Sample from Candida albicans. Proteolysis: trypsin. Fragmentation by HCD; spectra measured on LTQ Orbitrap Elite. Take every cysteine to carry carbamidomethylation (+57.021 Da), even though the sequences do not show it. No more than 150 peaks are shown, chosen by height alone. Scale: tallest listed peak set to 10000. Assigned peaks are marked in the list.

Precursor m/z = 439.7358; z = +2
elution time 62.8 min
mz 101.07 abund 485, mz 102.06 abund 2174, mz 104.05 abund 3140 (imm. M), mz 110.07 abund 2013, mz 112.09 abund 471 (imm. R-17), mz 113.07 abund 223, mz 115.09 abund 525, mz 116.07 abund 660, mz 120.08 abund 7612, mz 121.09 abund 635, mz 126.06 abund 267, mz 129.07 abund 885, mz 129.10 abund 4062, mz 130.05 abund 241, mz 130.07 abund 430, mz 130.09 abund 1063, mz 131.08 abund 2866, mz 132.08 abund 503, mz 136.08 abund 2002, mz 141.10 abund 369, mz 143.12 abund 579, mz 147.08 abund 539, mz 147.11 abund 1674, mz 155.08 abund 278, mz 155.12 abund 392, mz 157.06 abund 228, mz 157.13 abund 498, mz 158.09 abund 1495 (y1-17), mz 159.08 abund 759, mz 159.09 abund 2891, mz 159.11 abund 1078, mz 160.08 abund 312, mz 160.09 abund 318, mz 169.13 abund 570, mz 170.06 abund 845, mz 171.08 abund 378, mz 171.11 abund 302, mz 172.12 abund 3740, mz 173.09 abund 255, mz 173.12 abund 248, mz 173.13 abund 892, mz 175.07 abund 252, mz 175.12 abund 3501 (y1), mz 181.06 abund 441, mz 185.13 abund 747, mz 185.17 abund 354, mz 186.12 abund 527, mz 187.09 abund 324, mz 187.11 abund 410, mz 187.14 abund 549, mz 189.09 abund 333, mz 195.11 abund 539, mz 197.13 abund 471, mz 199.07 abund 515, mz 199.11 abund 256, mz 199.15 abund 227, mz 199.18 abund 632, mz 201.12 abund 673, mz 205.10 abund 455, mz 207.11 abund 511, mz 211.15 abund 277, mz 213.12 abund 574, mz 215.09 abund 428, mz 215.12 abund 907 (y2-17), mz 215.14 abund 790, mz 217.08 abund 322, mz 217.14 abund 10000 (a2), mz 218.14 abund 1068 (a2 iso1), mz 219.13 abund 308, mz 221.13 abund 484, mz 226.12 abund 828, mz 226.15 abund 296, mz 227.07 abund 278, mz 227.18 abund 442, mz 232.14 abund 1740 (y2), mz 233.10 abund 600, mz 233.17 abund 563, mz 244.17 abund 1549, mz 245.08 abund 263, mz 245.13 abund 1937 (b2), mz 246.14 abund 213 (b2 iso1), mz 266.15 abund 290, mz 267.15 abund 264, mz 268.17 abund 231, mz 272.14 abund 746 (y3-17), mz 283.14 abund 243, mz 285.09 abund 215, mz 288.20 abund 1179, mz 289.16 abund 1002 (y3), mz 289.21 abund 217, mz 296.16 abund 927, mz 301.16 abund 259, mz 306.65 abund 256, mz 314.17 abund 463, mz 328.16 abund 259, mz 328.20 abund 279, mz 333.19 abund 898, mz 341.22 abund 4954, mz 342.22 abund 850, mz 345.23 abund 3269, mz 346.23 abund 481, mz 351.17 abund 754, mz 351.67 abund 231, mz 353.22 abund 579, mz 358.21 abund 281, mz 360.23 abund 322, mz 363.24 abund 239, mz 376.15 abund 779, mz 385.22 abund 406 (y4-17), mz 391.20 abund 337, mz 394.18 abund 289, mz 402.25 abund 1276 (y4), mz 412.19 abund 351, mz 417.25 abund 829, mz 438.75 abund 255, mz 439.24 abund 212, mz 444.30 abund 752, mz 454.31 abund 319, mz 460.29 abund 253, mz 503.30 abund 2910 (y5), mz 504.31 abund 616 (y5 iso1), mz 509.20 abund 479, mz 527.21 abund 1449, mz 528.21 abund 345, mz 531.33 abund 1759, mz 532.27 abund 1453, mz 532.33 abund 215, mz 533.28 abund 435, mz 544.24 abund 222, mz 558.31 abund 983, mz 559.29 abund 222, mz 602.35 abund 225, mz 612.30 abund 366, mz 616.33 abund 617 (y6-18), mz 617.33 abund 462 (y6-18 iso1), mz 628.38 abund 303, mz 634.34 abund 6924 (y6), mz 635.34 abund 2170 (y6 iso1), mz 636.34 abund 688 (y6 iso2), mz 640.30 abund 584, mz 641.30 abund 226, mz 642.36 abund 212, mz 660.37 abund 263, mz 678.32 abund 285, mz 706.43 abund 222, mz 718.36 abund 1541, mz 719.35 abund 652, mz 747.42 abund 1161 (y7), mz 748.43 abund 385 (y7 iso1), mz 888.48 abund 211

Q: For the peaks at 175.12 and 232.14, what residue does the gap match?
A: The distance between the peaks is 57.02, which fits the residue mass of glycine (G), 57.02.

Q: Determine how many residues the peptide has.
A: Its length is 8 residues.

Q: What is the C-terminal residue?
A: Arginine, i.e. R.

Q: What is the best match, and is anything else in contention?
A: MIMTLGGR, very high, 99%